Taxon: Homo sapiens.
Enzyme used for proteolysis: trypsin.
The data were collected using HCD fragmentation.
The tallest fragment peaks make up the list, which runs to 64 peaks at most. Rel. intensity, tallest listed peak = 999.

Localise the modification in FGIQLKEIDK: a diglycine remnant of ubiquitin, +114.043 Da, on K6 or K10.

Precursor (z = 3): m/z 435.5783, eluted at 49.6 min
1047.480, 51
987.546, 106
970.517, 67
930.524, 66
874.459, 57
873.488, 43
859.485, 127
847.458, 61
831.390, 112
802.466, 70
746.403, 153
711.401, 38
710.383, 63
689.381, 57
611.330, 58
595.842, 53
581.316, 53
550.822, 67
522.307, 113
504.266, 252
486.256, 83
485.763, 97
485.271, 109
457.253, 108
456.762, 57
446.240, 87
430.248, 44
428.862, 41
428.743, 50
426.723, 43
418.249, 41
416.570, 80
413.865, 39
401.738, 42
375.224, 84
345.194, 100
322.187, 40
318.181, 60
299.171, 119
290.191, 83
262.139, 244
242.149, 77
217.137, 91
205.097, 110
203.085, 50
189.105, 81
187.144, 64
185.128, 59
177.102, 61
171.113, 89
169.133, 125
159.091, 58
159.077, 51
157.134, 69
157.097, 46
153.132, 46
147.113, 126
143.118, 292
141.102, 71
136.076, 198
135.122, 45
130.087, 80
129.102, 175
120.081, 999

Localization to K6 is in line with y1 at 147.113, y2 at 262.139 and y4 at 504.266; localization to K10 is not. It is on K6, making the peptide FGIQLK(gg)EIDK.

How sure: 99%
Fragment annotation: 147.11 y1, 262.14 y2, 375.22 y3, 504.27 y4, 746.40 y5, 859.49 y6, 430.25 y6^2, 987.55 y7, 550.82 y8^2, 205.10 b2, 318.18 b3, 446.24 b4, 129.10 y1-H2O, 130.09 y1-NH3, 486.26 y4-H2O, 970.52 y7-NH3, 485.27 y7-H2O^2, 485.76 y7-NH3^2, 177.10 a2, 418.25 a4, 143.12 int. GI-CO, 171.11 int. GI, 242.15 int. IQ, 299.17 int. GIQ, 120.08 imm(F)